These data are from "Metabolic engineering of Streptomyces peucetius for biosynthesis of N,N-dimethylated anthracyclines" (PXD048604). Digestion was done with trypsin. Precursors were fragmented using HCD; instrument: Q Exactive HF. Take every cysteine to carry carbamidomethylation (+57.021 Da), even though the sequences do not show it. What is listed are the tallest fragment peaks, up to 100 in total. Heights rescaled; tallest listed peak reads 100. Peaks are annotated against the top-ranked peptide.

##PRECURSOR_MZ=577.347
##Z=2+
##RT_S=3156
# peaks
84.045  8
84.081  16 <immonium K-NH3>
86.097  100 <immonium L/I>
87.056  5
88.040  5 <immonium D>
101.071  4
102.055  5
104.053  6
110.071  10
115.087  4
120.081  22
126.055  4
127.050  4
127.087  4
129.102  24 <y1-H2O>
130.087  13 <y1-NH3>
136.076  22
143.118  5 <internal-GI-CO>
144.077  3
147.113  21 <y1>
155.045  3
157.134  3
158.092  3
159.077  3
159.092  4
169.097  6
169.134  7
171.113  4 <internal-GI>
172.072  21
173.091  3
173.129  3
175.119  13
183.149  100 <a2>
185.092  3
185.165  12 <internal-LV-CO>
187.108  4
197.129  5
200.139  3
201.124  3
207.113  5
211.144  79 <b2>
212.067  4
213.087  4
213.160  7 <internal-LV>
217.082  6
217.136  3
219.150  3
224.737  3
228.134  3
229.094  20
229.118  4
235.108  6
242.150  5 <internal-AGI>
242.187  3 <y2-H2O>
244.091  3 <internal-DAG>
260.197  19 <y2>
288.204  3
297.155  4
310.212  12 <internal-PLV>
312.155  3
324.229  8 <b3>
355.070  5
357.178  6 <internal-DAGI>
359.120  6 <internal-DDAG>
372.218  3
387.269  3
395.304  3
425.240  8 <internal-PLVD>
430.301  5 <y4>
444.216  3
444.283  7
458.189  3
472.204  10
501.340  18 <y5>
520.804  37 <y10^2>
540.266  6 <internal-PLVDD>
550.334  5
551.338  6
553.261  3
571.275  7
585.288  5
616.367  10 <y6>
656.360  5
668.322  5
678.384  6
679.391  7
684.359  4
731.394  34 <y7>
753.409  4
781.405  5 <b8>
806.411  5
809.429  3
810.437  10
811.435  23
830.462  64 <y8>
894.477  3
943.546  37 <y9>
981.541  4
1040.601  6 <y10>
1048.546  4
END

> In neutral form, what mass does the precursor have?
1152.679 Da, the result of (m/z minus 1.00728) times 2.

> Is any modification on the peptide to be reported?
No, none.

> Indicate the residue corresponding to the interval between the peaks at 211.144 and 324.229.
A gap of 113.085 fits leucine or isoleucine (L/I), residue mass 113.084.

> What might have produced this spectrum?
LPLVDDAGILK
Certainty: near certain, 99%

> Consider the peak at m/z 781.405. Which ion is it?
m/z 781.405 is identified as b8, representing the first 8 residues (LPLVDDAG), charge 1+.